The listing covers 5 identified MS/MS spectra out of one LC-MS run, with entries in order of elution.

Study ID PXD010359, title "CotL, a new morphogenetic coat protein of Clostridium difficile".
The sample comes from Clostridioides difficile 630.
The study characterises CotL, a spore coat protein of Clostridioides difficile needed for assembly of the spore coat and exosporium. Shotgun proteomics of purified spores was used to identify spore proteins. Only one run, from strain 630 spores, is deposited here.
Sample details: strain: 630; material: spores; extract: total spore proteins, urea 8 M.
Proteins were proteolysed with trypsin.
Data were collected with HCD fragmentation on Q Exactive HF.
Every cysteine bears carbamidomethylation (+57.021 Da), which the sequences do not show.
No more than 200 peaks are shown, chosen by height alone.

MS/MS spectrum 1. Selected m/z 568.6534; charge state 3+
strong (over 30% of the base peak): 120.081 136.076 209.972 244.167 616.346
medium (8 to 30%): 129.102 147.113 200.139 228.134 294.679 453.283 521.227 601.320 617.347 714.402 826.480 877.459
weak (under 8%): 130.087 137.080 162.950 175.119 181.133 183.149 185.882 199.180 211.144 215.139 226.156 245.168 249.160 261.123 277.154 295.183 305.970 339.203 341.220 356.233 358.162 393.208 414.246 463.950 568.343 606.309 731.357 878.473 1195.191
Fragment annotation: 147.113 [y1], 244.167 [y2], 601.320 [y5], 714.402 [y6], 877.459 [y7], 356.233 [b3], 453.283 [b4], 616.346 [b5], 826.480 [b7], 129.102 [y1-H2O], 130.087 [y1-NH3], 226.156 [y2-H2O], 339.203 [b3-NH3], 183.149 [int. PL-CO], 200.139 [int. IN-CO], 211.144 [int. PL], 228.134 [int. IN], 249.160 [int. LY-CO], 261.123 [int. PY], 277.154 [int. LY], 358.162 [int. IED], 521.227 [int. YIED], 731.357 [int. PLYIED], 136.076 [immonium Y], 137.080 [immonium Y+i], 245.168 [y2+i], 617.347 [b5+i]
Possible identities:
- KINPYPLYIEDIPK at M+1: secure

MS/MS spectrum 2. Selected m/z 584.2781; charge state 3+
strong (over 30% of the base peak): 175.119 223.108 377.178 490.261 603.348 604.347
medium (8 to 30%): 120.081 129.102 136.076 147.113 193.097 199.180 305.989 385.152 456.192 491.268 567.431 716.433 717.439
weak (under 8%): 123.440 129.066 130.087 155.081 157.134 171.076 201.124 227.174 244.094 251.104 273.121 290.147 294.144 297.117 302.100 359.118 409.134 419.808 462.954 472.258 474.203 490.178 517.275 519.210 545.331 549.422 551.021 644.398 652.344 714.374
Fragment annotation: 175.119 [y1], 290.147 [y2], 377.178 [y3], 490.261 [y4], 603.348 [y5], 716.433 [y6], 474.203 [b4], 273.121 [y2-NH3], 385.152 [b3-H2O], 456.192 [b4-H2O], 129.066 [int. GA], 201.124 [int. LS], 244.094 [int. GAD], 302.100 [int. ADD], 359.118 [int. GADD], 491.268 [y4+i], 604.347 [y5+i], 717.439 [y6+i]
Possible identities:
- ECLAMGADDAILLSDR at M+1: probable

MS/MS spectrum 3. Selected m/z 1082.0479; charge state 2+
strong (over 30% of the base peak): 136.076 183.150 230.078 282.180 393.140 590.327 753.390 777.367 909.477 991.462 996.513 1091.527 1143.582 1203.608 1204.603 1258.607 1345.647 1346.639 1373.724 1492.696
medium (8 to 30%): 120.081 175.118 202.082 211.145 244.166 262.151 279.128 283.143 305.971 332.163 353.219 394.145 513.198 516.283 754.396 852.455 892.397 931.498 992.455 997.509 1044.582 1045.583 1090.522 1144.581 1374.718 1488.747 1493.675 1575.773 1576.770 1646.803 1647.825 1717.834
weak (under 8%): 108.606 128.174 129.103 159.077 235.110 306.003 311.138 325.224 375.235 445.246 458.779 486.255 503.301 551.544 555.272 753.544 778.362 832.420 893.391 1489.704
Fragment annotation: 175.118 [y1], 777.367 [y6], 892.397 [y7], 991.462 [y8], 1090.522 [y9], 1203.608 [y10], 1373.724 [y12], 1488.747 [y13], 1575.773 [y14], 1646.803 [y15], 1717.834 [y16], 235.110 [b2], 332.163 [b3], 445.246 [b4], 516.283 [b5], 282.180 [int. API], 353.219 [int. APIA], 136.076 [immonium Y], 1091.527 [y9+i], 1204.603 [y10+i], 1374.718 [y12+i], 1576.770 [y14+i]
Possible identities:
- YAPIAASN[Deamidated]GILVVDNSSQWR at M+1: probable

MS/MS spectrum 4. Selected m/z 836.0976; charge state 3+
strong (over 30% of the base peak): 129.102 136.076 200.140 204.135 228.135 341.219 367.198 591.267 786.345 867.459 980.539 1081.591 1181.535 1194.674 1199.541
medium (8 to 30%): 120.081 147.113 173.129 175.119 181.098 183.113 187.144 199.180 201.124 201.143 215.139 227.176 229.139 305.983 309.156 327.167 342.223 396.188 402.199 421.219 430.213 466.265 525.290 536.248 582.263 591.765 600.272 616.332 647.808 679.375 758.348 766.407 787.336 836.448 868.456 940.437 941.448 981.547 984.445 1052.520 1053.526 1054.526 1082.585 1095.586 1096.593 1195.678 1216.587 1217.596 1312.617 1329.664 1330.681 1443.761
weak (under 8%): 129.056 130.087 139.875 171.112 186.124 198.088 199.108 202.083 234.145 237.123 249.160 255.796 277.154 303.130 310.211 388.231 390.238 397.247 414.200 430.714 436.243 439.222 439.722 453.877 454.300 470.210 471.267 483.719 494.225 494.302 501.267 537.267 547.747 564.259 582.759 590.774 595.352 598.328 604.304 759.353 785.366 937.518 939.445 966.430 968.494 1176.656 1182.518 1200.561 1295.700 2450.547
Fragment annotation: 147.113 [y1], 204.135 [y2], 367.198 [y3], 466.265 [y4], 679.375 [y6], 766.407 [y7], 867.459 [y8], 980.539 [y9], 1081.591 [y10], 1194.674 [y11], 421.219 [b3], 536.248 [b4], 786.345 [b6], 984.445 [b8], 1199.541 [b10], 600.272 [b10^2], 1312.617 [b11], 129.102 [y1-H2O], 130.087 [y1-NH3], 186.124 [y2-H2O], 1176.656 [y11-H2O], 966.430 [b8-H2O], 483.719 [b8-H2O^2], 547.747 [b9-H2O^2], 1181.535 [b10-H2O], 1182.518 [b10-NH3], 591.267 [b10-H2O^2], 647.808 [b11-H2O^2], 237.123 [a2], 758.348 [a6], 171.112 [int. PT-CO], 173.129 [int. SI-CO], 181.098 [int. PT-H2O], 183.113 [int. SI-H2O], 187.144 [int. LT-CO], 199.108 [int. PT], 199.180 [int. IL-CO], 201.124 [int. SI], 202.083 [int. SN], 215.139 [int. LT], 227.176 [int. IL], 303.130 [int. TSN], 309.156 [int. PTQ-H2O], 327.167 [int. PTQ], 402.199 [int. TSNV], 414.200 [int. PTQS], 136.076 [immonium Y], 591.765 [b10-H2O^2+i], 759.353 [a6+i], 868.456 [y8+i], 981.547 [y9+i], 1195.678 [y11+i]
Possible identities:
- TYRN[Deamidated]SYPTQSILTITSNVVYGK: secure

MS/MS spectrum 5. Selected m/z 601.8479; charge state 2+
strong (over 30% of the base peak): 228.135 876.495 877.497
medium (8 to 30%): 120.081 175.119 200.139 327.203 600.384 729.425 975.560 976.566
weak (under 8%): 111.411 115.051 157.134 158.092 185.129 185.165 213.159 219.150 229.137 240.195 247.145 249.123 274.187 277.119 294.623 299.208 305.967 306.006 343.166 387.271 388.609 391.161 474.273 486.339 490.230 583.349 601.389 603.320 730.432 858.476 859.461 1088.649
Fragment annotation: 175.119 [y1], 274.187 [y2], 387.271 [y3], 486.339 [y4], 729.425 [y6], 876.495 [y7], 975.560 [y8], 1088.649 [y9], 115.051 [b1], 228.135 [b2], 327.203 [b3], 474.273 [b4], 158.092 [y1-NH3], 583.349 [y5-NH3], 858.476 [y7-H2O], 859.461 [y7-NH3], 200.139 [a2], 299.208 [a3], 185.165 [int. LV-CO], 213.159 [int. LV], 219.150 [int. VF-CO], 247.145 [int. VF], 249.123 [int. FE-CO], 277.119 [int. FE], 391.161 [int. FEN], 490.230 [int. VFEN], 120.081 [immonium F], 229.137 [b2+i], 730.432 [y6+i], 877.497 [y7+i], 976.566 [y8+i]
Possible identities:
- [Carbamyl]-ALVFENVLVR: probable